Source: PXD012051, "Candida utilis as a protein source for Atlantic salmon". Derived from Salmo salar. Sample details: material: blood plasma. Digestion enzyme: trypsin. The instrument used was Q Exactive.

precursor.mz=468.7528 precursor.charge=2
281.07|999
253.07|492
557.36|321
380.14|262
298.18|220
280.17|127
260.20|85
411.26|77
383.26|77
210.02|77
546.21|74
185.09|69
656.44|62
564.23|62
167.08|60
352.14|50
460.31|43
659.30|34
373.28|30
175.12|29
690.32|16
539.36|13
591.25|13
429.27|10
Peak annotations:
281.07,b2
253.07,a2
557.36,y5
380.14,b3
298.18,internal-PSL
280.17,internal-PSL-H2O
260.20,y2
411.26,internal-PSLL
546.21,b5-H2O
185.09,internal-PS
656.44,y6
564.23,b5
167.08,internal-PS-H2O
352.14,a3
460.31,y4
659.30,b6-H2O
373.28,y3
539.36,y5-H2O
Likeliest peptide: C[Pyro-carbamidomethyl]HVPSLLK
Estimated confidence: 0.75
Also possible: other, probability 0.25